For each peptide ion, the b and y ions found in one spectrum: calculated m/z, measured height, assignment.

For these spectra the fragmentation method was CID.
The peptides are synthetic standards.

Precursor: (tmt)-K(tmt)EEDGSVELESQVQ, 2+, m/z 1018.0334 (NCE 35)
461.235=1% = y4
587.428=3% = b1
602.335=3% = b7²⁺
666.856=20% = b8²⁺
703.362=1% = y6
716.471=3% = b2
723.398=16% = b9²⁺
787.919=54% = b10²⁺
831.435=19% = b11²⁺
845.513=5% = b3
895.465=98% = b12²⁺
931.473=5% = y8
944.999=100% = b13²⁺
960.540=41% = b4
1075.527=2% = y10
1104.594=4% = b6
1203.662=8% = b7
1332.705=11% = b8
1445.789=9% = b9
1574.831=11% = b10
1661.863=2% = b11
1789.922=2% = b12

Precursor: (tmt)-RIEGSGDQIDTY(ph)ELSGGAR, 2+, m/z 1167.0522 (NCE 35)
386.271=6% = b1
447.231=2% = y5
499.355=3% = b2
560.315=6% = y6
628.398=27% = b3
685.419=2% = b4
689.358=2% = y7
772.451=2% = b5
829.473=4% = b6
887.398=1% = b13²⁺
917.878=1% = y17²⁺
932.387=3% = y8
943.940=6% = b14²⁺
944.500=100% = b7
1033.435=64% = y9
1044.478=2% = b17²⁺
1072.558=5% = b8
1079.996=4% = b18²⁺
1148.462=17% = y10
1185.642=9% = b9
1261.546=4% = y11
1300.669=72% = b10
1389.605=7% = y12
1401.717=2% = b11
1504.632=2% = y13
1561.653=2% = y14
1644.747=1% = b12
1648.685=1% = y15
1705.707=15% = y16
1773.789=4% = b13
1834.749=1% = y17
1886.873=2% = b14
1947.833=4% = y18

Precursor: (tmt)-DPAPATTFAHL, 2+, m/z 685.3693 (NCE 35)
269.161=20% = y2
340.198=3% = y3
345.197=21% = b1
429.229=1% = y8²⁺
442.250=2% = b2
487.266=5% = y4
513.287=11% = b3
588.314=6% = y5
619.822=100% = b10²⁺
782.425=7% = b6
857.452=7% = y8
883.472=12% = b7
1025.542=23% = y10
1030.541=16% = b8
1101.578=87% = b9

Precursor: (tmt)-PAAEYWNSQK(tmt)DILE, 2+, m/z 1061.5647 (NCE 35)
398.260=6% = b2
469.297=7% = b3
598.340=15% = b4
761.403=10% = b5
762.898=9% = y10²⁺
817.441=10% = b10²⁺
827.420=1% = y11²⁺
846.513=5% = y5
862.938=1% = y12²⁺
874.954=100% = b11²⁺
947.482=5% = b6
974.572=12% = y6
988.038=3% = b13²⁺
1148.557=2% = b8
1175.647=5% = y8
1276.616=2% = b9
1361.726=4% = y9
1524.790=3% = y10
1653.832=1% = y11

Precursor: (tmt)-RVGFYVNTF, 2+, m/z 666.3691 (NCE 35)
267.134=13% = y2
345.218=4% = b4²⁺
381.177=2% = y3
386.271=11% = b1
426.750=25% = b5²⁺
476.284=33% = b6²⁺
480.245=1% = y4
485.340=7% = b2
533.306=100% = b7²⁺
542.361=14% = b3
583.830=92% = b8²⁺
643.309=19% = y5
689.430=13% = b4
852.493=26% = b5
946.467=2% = y8
951.561=50% = b6
1065.604=37% = b7
1166.652=4% = b8

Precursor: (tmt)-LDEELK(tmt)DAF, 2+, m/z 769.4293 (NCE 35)
343.254=5% = b1
458.281=15% = b2
587.324=6% = b3
593.858=10% = b6²⁺
651.371=100% = b7²⁺
686.890=31% = b8²⁺
709.408=4% = y4
716.366=7% = b4
822.492=5% = y5
829.450=3% = b5
951.535=4% = y6
1080.578=11% = y7
1195.604=8% = y8

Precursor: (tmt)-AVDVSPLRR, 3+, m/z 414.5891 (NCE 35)
175.119=3% = y1
271.182=6% = y4²⁺
314.698=2% = y5²⁺
364.232=100% = y6²⁺
400.276=2% = b2
515.303=41% = b3
534.324=4% = b8²⁺
541.357=2% = y4
614.371=2% = b4

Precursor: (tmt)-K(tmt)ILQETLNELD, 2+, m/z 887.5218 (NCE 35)
535.852=9% = b5²⁺
586.376=16% = b6²⁺
587.428=5% = b1
642.918=13% = b7²⁺
699.940=37% = b8²⁺
700.512=11% = b2
764.461=100% = b9²⁺
813.596=6% = b3
821.003=41% = b10²⁺
941.655=6% = b4
1070.697=7% = b5
1171.745=5% = b6
1284.829=7% = b7
1398.872=2% = b8

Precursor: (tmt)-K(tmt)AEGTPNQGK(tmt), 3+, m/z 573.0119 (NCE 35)
188.642=4% = y1²⁺
217.152=1% = y2²⁺
281.182=3% = y3²⁺
294.218=6% = b1²⁺
329.736=2% = b2²⁺
338.203=4% = y4²⁺
376.276=33% = y1
386.729=75% = y5²⁺
394.258=51% = b3²⁺
422.768=22% = b4²⁺
433.297=71% = y2
437.253=14% = y6²⁺
465.764=11% = y7²⁺
473.292=97% = b5²⁺
521.818=8% = b6²⁺
530.285=42% = y8²⁺
561.356=100% = y3
565.804=4% = y9²⁺
578.840=9% = b7²⁺
587.428=21% = b1
642.869=55% = b8²⁺
658.465=17% = b2
671.380=10% = b9²⁺
675.399=31% = y4
772.451=80% = y5
787.508=11% = b3
844.529=8% = b4
873.499=5% = y6
930.521=20% = y7
945.577=48% = b5
1059.563=2% = y8
1130.600=6% = y9
1156.673=1% = b7

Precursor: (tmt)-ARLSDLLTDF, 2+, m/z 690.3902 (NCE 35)
281.113=2% = y2
386.729=22% = b5²⁺
443.271=5% = b6²⁺
499.813=10% = b7²⁺
550.337=9% = b8²⁺
608.329=100% = y5
657.424=1% = b4
772.451=7% = b5
885.536=4% = b6
998.620=9% = b7
1099.667=2% = b8
1214.694=1% = b9

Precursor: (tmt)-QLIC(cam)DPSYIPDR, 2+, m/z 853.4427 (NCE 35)
358.229=22% = b1
387.199=10% = y3
471.313=26% = b2
500.283=4% = y4
584.397=24% = b3
663.346=2% = y5
674.832=1% = y11²⁺
744.428=11% = b4
847.431=85% = y7
859.455=100% = b5
962.458=2% = y8
1043.539=2% = b7
1122.488=8% = y9
1206.603=5% = b8
1235.573=6% = y10
1319.687=12% = b9
1348.657=6% = y11
1531.766=9% = b11

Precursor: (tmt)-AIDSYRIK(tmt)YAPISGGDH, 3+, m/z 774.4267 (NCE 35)
472.179=9% = y5
529.318=52% = b3
682.315=9% = y7
703.432=9% = b8²⁺
753.353=39% = y8
784.964=9% = b9²⁺
820.482=30% = b10²⁺
869.009=4% = b11²⁺
896.981=57% = y14²⁺
925.551=22% = b12²⁺
954.494=4% = y15²⁺
969.067=13% = b13²⁺
997.577=9% = b14²⁺
1026.088=9% = b15²⁺
1083.602=100% = b16²⁺